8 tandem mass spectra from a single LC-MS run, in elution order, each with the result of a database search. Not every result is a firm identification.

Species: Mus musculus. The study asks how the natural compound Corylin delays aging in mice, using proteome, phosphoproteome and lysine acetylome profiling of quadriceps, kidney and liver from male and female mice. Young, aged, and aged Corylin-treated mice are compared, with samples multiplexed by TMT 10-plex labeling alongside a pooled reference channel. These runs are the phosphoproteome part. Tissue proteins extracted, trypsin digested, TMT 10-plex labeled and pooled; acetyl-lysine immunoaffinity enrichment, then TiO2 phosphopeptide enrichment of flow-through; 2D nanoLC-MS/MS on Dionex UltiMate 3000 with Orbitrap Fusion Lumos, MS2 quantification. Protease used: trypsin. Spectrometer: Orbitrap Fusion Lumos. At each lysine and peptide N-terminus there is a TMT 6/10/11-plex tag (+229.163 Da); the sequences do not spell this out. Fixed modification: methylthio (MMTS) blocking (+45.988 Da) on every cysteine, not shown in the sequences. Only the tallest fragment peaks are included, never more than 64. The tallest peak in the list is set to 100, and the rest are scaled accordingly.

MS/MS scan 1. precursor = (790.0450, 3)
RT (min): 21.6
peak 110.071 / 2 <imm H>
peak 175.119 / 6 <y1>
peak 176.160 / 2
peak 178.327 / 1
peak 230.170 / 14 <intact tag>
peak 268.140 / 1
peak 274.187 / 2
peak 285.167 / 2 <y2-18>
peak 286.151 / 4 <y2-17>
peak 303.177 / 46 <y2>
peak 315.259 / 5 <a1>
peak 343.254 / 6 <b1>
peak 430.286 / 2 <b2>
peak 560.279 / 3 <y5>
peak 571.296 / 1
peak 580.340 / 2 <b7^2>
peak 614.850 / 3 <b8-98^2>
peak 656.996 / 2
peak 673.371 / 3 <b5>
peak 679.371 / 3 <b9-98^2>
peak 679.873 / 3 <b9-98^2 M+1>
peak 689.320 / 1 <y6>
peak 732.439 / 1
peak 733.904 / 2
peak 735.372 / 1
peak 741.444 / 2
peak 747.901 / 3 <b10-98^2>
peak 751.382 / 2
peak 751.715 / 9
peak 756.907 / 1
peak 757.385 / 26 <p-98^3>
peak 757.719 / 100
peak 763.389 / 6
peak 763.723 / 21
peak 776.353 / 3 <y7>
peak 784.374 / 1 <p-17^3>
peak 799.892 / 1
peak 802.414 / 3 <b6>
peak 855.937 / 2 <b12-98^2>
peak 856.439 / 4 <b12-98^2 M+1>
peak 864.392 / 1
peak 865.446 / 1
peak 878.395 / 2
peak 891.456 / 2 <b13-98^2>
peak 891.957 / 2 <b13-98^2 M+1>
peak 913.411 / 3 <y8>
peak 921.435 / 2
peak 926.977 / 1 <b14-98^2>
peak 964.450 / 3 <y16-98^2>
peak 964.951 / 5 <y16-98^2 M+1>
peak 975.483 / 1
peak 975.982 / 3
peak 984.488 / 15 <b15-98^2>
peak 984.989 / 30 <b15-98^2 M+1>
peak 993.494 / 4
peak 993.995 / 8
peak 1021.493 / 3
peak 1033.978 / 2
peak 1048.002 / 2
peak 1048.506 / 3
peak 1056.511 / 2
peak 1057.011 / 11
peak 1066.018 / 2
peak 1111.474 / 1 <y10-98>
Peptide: ISGGEEKS[Phospho]EHSEAADQR, confident
Elemental formula: C88[13C]8H157N26[15N]2O39P; Matched intensity: 50%; Backbone bonds with an ion: 11 of 16

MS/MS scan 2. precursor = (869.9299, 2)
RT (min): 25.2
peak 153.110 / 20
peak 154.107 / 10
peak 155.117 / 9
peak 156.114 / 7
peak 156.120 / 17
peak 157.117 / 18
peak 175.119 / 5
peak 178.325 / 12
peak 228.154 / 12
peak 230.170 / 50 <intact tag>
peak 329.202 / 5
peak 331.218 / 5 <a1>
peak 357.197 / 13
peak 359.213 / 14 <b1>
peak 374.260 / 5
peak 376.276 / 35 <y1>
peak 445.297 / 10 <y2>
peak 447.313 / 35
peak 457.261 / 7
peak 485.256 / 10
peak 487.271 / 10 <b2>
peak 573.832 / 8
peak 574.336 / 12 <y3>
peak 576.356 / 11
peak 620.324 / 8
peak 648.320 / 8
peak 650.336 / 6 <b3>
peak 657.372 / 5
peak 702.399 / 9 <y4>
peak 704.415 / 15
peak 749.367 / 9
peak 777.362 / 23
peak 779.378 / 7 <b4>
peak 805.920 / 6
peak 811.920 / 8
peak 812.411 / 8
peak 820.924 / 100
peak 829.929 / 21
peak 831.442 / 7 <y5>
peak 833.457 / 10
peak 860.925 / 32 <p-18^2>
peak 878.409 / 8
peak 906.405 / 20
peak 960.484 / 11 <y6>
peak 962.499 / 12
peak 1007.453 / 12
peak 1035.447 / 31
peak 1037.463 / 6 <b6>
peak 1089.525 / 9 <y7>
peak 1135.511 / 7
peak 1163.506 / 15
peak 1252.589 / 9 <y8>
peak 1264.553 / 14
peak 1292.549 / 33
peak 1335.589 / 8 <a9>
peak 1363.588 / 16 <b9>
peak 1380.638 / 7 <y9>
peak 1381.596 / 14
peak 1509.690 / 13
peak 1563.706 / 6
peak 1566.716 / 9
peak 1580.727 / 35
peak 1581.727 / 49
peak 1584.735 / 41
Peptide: EQYEEEQES[Dehydrated]K, probable
Elemental formula: C69[13C]8H117N15[15N]2O28; Matched intensity: 26%; Backbone bonds with an ion: 9 of 9; Source protein: Myosin-2 (Myh2, G3UW82)

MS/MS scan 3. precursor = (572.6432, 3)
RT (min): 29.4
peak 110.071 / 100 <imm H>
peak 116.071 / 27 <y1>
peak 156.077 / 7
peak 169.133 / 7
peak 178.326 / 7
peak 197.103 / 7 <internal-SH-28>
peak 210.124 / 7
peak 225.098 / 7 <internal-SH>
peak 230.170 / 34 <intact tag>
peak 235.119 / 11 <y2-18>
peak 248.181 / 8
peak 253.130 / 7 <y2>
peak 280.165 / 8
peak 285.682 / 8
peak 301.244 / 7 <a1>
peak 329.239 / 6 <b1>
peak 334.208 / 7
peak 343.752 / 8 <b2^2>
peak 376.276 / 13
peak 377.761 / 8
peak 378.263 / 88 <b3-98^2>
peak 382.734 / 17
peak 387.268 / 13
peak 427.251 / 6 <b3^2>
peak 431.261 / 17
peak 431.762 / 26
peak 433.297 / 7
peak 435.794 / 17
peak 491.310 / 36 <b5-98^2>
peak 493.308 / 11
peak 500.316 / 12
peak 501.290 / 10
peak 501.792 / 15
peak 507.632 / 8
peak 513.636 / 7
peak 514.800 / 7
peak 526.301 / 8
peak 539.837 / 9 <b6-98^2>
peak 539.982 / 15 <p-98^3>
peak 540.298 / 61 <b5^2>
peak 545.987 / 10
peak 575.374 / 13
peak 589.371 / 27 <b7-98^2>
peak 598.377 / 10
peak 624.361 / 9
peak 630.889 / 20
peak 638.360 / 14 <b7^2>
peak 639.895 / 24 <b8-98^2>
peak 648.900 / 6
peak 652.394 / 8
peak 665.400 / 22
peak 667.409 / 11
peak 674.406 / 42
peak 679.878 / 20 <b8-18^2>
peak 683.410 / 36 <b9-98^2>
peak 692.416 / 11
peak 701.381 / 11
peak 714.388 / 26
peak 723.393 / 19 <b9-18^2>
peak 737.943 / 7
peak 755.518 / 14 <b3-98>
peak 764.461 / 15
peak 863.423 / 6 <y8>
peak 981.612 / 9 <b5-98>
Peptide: VKS[Phospho]PEPVTSHP, confident
Elemental formula: C68[13C]8H125N16[15N]2O24P; Matched intensity: 56%; Backbone bonds with an ion: 7 of 10; Source protein: Titin (Ttn, A2ASS6)

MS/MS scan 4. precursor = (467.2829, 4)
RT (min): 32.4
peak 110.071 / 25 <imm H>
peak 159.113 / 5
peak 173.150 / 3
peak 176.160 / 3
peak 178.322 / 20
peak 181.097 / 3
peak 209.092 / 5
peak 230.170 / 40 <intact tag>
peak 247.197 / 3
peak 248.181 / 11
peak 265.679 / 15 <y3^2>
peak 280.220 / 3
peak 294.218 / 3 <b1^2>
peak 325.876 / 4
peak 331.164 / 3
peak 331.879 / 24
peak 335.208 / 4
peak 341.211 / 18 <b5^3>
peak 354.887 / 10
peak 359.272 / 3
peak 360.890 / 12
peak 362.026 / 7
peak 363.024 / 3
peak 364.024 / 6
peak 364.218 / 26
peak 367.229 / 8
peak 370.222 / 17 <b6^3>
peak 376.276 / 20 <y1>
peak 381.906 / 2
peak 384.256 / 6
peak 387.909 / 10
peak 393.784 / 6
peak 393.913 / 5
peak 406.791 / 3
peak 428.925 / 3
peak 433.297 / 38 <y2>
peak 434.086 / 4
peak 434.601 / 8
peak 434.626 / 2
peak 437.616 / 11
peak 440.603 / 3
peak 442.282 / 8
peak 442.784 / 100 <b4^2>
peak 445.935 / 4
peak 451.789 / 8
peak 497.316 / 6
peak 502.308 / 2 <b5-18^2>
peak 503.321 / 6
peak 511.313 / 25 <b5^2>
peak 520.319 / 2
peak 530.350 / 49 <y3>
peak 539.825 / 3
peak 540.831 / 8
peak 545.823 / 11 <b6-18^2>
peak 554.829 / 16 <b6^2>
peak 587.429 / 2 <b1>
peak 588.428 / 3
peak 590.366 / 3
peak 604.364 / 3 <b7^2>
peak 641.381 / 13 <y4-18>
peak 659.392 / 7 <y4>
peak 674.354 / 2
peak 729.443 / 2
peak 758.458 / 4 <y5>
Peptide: KLS[Dehydrated]DHSVEPGK, possible; KLSDHS[Dehydrated]VEPGK, unlikely; KLSD[Dehydrated]HSVEPGK, unlikely
Source protein: Titin (Ttn, A2ASS6)

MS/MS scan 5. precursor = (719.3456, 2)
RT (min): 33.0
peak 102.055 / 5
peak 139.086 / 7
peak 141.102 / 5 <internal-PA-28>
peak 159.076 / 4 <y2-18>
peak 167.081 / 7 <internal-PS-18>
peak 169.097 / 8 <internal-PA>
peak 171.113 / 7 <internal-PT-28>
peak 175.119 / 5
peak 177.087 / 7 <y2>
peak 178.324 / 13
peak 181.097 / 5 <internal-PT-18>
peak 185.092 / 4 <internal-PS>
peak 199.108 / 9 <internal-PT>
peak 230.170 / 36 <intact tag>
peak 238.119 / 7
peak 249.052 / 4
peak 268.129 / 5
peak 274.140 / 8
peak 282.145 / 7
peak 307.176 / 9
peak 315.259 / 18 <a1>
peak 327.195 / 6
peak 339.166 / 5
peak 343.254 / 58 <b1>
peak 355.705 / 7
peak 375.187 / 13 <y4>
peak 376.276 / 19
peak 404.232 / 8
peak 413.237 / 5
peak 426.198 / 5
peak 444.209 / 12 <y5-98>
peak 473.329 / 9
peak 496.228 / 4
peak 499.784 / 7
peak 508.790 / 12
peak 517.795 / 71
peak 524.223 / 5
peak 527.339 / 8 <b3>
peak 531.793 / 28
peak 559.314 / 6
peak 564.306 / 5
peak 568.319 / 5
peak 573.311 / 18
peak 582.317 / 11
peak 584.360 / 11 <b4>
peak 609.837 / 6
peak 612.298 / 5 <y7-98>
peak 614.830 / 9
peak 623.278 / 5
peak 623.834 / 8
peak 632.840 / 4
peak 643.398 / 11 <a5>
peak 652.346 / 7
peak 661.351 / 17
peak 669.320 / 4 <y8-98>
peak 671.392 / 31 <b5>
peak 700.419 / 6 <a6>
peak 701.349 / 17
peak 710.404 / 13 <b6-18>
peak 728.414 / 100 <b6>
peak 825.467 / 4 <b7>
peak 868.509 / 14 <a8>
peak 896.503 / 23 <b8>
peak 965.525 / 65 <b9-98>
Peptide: LPSGSGPAS[Phospho]PTTG, confident
Elemental formula: C55[13C]4H98N14[15N]O24P; Matched intensity: 57%; Backbone bonds with an ion: 9 of 12; Source protein: AHNAK nucleoprotein (Ahnak, E9Q616)

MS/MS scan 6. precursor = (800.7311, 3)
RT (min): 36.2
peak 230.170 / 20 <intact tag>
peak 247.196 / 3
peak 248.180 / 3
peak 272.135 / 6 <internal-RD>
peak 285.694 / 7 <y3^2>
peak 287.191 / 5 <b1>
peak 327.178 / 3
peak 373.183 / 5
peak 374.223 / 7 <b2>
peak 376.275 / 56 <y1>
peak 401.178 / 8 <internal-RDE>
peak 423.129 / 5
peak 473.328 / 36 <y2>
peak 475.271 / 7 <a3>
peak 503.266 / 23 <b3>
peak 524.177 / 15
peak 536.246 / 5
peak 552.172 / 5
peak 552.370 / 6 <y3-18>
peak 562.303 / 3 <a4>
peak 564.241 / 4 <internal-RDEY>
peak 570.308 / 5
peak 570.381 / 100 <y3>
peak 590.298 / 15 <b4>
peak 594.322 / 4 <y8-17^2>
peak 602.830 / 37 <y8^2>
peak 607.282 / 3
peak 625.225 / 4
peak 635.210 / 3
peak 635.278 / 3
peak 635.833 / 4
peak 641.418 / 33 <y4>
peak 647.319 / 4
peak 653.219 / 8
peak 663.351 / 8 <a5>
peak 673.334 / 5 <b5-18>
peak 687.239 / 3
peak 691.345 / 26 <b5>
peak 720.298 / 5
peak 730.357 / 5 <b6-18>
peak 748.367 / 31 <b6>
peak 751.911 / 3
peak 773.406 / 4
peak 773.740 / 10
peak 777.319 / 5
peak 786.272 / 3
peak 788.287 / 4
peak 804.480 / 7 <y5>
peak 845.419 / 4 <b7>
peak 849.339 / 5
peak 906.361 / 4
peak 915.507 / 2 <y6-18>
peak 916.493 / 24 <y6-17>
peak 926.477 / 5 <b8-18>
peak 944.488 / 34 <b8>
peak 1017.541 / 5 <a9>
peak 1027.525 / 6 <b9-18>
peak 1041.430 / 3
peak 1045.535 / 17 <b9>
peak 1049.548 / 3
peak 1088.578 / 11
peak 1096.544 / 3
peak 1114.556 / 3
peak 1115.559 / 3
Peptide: GSESTGPVTCRDEYAPPK selected as M+2, confident
Elemental formula: C96[13C]8H166N24[15N]2O34S2; Matched intensity: 79%; Backbone bonds with an ion: 15 of 17; Source protein: Titin (Ttn, A2ASS6)

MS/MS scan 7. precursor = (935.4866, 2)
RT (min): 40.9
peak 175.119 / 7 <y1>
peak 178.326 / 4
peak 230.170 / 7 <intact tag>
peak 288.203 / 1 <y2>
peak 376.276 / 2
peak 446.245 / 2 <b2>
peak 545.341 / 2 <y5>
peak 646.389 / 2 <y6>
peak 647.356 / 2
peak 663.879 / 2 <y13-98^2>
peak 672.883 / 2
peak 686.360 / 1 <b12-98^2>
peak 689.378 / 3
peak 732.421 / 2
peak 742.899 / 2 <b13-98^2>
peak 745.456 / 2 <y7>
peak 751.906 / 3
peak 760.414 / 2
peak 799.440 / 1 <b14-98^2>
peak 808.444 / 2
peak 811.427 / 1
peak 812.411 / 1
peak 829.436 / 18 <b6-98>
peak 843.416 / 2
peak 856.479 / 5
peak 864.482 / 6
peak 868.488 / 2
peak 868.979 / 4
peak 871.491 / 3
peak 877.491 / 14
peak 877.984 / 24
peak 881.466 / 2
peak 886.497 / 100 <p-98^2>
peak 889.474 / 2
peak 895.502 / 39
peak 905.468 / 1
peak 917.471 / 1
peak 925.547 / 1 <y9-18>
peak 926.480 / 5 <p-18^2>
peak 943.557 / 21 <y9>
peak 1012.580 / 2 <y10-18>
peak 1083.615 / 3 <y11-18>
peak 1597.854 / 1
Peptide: SQ[Deamidated]S[Phospho]RASPTVTSGLLR, probable
Elemental formula: C72[13C]4H134N22[15N]O29P; Matched intensity: 58%; Backbone bonds with an ion: 7 of 14; Source protein: Leucine-rich repeat flightless-interacting protein 2 (Lrrfip2, A0A668KLE1)

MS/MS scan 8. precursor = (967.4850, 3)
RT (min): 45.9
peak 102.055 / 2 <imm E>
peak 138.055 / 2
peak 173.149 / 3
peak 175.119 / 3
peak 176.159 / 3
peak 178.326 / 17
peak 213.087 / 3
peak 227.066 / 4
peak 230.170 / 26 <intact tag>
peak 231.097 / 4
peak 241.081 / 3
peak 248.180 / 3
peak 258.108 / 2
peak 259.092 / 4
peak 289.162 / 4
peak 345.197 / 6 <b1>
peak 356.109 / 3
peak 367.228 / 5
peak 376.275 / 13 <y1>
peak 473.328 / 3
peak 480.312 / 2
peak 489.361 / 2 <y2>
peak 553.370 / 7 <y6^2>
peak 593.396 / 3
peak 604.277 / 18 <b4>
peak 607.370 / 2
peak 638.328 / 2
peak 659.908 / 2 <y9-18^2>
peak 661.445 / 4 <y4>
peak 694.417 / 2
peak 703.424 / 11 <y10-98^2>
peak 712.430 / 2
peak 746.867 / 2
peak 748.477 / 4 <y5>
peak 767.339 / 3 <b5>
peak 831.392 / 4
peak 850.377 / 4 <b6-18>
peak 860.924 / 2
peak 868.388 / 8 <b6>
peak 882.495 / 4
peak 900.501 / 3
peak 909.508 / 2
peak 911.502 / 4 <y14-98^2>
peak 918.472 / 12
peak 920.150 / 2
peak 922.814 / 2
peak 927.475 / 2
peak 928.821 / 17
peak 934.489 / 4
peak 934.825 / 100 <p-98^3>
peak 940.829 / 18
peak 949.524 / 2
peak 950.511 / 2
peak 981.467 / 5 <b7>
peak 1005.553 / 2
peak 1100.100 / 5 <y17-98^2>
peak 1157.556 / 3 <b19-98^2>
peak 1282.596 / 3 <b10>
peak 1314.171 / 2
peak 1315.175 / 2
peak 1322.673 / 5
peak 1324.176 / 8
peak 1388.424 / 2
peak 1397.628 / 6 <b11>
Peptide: DSGDYTITAEN[Deamidated]S[Phospho]SGSKSATIK, probable
Elemental formula: C111[13C]12H202N26[15N]3O48P; Matched intensity: 57%; Backbone bonds with an ion: 12 of 20; Source protein: Titin (Ttn, A2ASS6)